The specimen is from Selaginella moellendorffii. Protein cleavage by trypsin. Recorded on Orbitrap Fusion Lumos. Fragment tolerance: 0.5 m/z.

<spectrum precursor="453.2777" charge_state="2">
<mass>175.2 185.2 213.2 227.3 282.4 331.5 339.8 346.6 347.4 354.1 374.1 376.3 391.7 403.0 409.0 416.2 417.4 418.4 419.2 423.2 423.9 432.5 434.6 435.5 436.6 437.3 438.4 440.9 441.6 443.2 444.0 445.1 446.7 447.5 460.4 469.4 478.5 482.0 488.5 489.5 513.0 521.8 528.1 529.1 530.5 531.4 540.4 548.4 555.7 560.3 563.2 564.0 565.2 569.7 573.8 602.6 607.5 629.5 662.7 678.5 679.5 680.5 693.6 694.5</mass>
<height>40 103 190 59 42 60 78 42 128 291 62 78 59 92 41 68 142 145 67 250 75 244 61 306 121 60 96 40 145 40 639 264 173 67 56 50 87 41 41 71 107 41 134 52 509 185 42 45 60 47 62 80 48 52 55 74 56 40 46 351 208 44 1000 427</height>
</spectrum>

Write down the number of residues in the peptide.
A total of 7 residues.

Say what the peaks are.
175.2 is y1 +R; 417.4 is y3 +LE; 530.5 is y4 +L; 693.6 is y5 +Y; 347.4 is y5++; 213.2 is b2 +VL; 376.3 is b3 +Y; 489.5 is b4 +L; 602.6 is b5 +L; 185.2 is a2; 444.0 is precursor-H2O++; 531.4 is y4 isotope; 694.5 is y5 isotope

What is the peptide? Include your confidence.
VLYLLER
Certainty: very likely
Other candidates: VIYLLER [long shot]

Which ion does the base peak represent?
m/z 693.6 = y5; the last 5 residues (YLLER), charge 1+.

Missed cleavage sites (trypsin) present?
The peptide contains none.

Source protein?
Calcineurin-like phosphoesterase domain-containing protein (SELMODRAFT_65599, D8QWQ3), residues 120 to 126 (shared; other genes: 2).